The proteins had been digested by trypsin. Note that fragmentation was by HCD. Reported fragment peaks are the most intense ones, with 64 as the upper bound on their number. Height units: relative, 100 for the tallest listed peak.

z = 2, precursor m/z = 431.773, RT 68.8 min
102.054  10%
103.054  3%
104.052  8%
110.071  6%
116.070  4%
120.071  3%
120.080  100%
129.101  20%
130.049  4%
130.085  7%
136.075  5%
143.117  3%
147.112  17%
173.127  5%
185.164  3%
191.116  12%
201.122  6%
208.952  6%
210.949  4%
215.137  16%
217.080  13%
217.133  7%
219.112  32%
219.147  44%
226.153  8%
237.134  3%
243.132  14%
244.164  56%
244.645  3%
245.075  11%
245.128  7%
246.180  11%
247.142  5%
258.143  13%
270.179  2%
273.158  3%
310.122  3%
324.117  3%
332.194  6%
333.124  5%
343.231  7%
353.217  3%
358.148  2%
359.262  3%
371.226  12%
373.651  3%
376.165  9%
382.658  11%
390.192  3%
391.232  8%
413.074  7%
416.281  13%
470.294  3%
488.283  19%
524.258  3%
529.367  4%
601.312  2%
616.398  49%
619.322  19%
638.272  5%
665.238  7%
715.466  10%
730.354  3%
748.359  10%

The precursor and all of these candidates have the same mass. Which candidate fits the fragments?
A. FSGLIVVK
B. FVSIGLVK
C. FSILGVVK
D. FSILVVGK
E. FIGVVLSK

B, i.e. FVSIGLVK.

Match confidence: 99%
Matched peaks:
  147.112 y1
  246.180 y2
  359.262 y3
  416.281 y4
  529.367 y5
  616.398 y6
  715.466 y7
  247.142 b2
  129.101 y1-H2O
  130.085 y1-NH3
  219.147 a2
  258.143 int(SIG)
  270.179 int(GLV)
  371.226 int(SIGL)
  120.080 imm(F)